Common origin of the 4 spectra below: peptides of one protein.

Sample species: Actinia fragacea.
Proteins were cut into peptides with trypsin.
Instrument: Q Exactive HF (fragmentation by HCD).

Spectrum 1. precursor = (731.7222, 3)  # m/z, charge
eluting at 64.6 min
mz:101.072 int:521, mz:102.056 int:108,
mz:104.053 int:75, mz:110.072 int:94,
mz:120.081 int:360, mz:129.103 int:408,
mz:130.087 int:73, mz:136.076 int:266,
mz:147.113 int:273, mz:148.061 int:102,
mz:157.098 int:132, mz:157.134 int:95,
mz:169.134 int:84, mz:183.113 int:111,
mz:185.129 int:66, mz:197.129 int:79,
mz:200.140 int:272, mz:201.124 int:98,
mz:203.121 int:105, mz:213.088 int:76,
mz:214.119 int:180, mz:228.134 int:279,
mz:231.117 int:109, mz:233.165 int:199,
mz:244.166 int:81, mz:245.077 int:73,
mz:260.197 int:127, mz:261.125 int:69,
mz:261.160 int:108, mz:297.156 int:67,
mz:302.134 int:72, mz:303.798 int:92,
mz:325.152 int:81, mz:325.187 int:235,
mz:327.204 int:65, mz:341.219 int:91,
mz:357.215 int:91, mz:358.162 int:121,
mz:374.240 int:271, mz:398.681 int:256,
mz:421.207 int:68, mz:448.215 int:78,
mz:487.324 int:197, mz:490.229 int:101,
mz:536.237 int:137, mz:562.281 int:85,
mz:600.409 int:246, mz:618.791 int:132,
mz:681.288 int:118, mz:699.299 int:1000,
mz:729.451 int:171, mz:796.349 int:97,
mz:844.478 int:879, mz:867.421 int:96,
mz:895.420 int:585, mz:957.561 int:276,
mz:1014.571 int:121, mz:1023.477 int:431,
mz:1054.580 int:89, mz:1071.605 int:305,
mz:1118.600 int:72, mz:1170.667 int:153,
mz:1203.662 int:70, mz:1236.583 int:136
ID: KYEDYPVQVNLN[Deamidated]ELLNIK [0.99]
Peak labels: b_5 (699.299), y_7 (844.478), b_7 (895.420), imm Q (101.072), b_8 (1023.477), y_1-H2O (129.103), y_9 (1071.605), int(VQ) (228.134), y_8 (957.561), y_1 (147.113), int(VQ-CO) (200.140), y_3 (374.240), imm Y (136.076), b_6^2 (398.681), y_5 (600.409), int(PVQ) (325.187), y_4 (487.324), int(VN) (214.119), y_6 (729.451), y_10 (1170.667), b_4 (536.237), b_10 (1236.583), b_10^2 (618.791), y_2 (260.197), int(LN[Deamidated]E) (358.162), b_5-H2O (681.288), imm E (102.056), b_6 (796.349), a_7 (867.421), int(LLN) (341.219), y_3-NH3 (357.215), y_9-NH3 (1054.580), int(PV-CO) (169.134), y_4^2 (244.166), int(PV) (197.129), b_7^2 (448.215), y_1-NH3 (130.087), int(ED) (245.077), int(YP) (261.125), b_3 (421.207), int(VQV) (327.204)

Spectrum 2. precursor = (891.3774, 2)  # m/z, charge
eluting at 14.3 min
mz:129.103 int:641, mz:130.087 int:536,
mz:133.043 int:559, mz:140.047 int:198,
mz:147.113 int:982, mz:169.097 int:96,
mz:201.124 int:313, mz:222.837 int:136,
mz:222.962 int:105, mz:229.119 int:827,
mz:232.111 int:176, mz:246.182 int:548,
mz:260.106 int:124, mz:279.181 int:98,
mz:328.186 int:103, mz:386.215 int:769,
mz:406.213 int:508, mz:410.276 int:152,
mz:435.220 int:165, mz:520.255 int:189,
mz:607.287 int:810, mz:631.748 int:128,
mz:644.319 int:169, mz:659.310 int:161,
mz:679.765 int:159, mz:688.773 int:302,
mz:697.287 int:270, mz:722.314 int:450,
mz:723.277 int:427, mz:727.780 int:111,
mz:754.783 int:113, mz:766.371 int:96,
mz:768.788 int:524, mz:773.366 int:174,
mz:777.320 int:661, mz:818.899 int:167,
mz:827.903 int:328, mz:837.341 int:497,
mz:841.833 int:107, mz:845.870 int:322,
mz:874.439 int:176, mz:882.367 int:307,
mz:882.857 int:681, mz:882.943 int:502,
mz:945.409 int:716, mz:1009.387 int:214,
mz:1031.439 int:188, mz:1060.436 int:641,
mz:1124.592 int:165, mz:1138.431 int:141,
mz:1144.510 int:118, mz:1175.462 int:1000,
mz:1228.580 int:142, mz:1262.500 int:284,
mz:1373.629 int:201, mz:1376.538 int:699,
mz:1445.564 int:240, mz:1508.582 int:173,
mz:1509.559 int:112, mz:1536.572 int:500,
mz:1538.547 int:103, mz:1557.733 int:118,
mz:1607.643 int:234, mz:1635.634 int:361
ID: VEVC[Carbamidomethyl]REGDDN[Deamidated]SNC[Carbamidomethyl]VK [0.99]
Peak labels: b_10 (1175.462), y_1 (147.113), b_2 (229.119), y_5 (607.287), b_8 (945.409), b_12 (1376.538), prec-NH3^2 (882.857), y_13^2 (777.320), y_1-H2O (129.103), b_9 (1060.436), imm C(cam) (133.043), y_2 (246.182), y_1-NH3 (130.087), b_13^2 (768.788), y_3 (406.213), b_13 (1536.572), y_7 (837.341), y_6 (722.314), b_14 (1635.634), a_2 (201.124), prec-H2O^2 (882.367), b_12^2 (688.773), b_11 (1262.500), a_14 (1607.643), y_9 (1009.387), y_4 (520.255), int(VC[Carbamidomethyl]-CO) (232.111), b_6 (773.366), a_13 (1508.582), b_5 (644.319), b_12-H2O^2 (679.765), y_10 (1138.431), b_11^2 (631.748), int(VC[Carbamidomethyl]) (260.106), y_12^2 (727.780), y_14^2 (841.833), b_3 (328.186)

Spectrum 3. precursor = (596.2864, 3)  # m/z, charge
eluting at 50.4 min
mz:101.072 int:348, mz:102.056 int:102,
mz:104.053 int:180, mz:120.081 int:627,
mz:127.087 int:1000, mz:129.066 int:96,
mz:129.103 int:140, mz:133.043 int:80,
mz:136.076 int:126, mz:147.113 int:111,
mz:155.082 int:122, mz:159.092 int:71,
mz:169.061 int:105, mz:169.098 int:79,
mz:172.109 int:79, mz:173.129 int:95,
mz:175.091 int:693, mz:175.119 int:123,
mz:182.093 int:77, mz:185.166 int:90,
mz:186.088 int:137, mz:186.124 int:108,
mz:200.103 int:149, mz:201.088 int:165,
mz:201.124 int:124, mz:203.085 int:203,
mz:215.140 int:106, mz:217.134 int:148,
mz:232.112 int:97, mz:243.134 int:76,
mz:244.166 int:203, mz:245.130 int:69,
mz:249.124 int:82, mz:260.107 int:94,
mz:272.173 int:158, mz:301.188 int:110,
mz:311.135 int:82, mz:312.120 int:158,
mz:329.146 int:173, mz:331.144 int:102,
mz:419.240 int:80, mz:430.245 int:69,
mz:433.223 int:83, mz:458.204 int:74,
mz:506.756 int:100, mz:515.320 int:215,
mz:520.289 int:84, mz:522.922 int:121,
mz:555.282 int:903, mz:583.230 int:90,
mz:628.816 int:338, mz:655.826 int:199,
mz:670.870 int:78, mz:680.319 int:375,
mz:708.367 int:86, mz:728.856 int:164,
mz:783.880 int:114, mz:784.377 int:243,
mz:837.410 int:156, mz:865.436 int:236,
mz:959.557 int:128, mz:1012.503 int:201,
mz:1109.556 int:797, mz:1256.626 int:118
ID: AMQAEFPFK[Carbamidomethyl]C[Carbamidomethyl]TFPR [0.90]
Peak labels: y_8^2 (555.282), y_8 (1109.556), a_2 (175.091), imm F (120.081), y_5 (680.319), imm Q (101.072), y_9^2 (628.816), y_12-NH3^2 (784.377), y_6 (865.436), b_2 (203.085), y_7 (1012.503), imm M (104.053), int(QAE) (329.146), int(AE) (201.088), y_11^2 (728.856), y_2 (272.173), int(QA) (200.103), int(FP-CO) (217.134), y_1 (175.119), y_9 (1256.626), y_12-H2O^2 (783.880), b_3 (331.144), imm E (102.056), y_7^2 (506.756), int(MQ-CO) (232.112), int(MQ) (260.107), y_4 (520.289), y_6^2 (433.223), int(TF) (249.124), int(QAE-H2O) (311.135), imm C(cam) (133.043), y_3 (419.240), int(QA-CO) (172.109), int(FP) (245.130), int(PFK[Carbamidomethyl]) (430.245)

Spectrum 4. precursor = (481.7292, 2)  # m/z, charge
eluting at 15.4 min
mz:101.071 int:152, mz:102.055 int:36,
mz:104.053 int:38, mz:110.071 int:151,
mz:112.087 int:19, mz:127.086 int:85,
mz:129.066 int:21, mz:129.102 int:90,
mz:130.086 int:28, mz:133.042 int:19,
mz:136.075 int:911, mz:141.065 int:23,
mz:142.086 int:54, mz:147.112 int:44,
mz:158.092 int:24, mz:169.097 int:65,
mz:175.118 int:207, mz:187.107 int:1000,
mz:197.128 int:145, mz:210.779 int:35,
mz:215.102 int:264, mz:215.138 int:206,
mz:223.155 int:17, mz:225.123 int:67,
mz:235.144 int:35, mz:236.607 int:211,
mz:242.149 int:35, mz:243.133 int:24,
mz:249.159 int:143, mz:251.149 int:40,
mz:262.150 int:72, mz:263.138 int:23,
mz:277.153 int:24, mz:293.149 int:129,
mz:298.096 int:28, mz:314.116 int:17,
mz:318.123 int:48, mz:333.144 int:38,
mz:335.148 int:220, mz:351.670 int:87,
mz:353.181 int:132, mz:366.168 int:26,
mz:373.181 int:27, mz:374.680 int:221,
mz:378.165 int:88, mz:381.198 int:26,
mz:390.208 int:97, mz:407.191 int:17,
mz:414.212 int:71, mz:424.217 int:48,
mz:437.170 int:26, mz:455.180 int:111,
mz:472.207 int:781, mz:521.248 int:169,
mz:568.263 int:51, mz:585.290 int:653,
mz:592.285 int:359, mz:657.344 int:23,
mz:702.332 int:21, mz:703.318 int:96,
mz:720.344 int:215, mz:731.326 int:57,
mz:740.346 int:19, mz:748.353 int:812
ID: DVYLHC[Carbamidomethyl]R [0.99]
Peak labels: a_2 (187.107), imm Y (136.075), y_5 (748.353), y_3 (472.207), y_4 (585.290), b_2 (215.102), y_5^2 (374.680), y_2 (335.148), y_1 (175.118), imm H (110.071), int(YL-CO) (249.159), y_4^2 (293.149), y_3-NH3 (455.180), b_3 (378.165), int(YLH) (414.212), y_5-NH3 (731.326), y_4-NH3 (568.263), y_2-NH3 (318.123), y_6^2 (424.217), int(LH) (251.149), int(VY-CO) (235.144), int(HC[Carbamidomethyl]) (298.096), y_5-NH3^2 (366.168), y_1-NH3 (158.092), int(YL) (277.153), int(VY) (263.138), imm R-NH3 (112.087), imm C(cam) (133.042), int(LH-CO) (223.155)

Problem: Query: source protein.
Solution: ZP domain-containing protein-like (LOC116286477, A0A6P8H8V9, Actinia tenebrosa).

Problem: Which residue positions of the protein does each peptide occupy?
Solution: AMQAEFPFKCTFPR (134-147), KYEDYPVQVNLNELLNIK (188-205), DVYLHCR (277-283), VEVCREGDDNSNCVK (284-298).

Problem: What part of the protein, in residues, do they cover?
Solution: 54 of its 392 residues (14%).